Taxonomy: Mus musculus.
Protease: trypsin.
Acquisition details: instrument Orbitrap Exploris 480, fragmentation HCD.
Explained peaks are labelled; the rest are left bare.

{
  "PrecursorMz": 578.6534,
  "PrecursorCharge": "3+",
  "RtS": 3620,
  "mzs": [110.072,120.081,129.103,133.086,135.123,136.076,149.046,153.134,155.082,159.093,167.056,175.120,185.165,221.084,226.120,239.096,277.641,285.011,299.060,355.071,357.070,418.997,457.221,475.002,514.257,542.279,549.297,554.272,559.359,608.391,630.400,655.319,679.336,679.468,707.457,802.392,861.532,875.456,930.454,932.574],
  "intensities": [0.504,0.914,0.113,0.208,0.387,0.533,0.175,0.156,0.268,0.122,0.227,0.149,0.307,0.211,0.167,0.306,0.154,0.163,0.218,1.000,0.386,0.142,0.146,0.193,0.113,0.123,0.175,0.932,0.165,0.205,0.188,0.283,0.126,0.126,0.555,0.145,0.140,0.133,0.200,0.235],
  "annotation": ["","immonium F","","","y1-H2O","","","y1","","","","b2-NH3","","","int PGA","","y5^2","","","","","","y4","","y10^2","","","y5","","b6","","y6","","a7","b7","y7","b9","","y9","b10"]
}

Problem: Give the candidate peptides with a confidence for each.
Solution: K[+6.0201]GVLFGVPGAFTPGC[+57.0215]SK[+6.0201] (confidence 99%)

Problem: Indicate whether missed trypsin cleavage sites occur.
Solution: Count: 0.

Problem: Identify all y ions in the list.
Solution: y1, y4, y5, y6, y7, y9 and y10.

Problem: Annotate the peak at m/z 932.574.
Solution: m/z 932.574 is labelled b10, which refers to the first 10 residues (KGVLFGVPGA), charge 1+.

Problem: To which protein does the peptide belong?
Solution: Peroxiredoxin-5, mitochondrial (Prdx5, P99029), residues 82 to 98.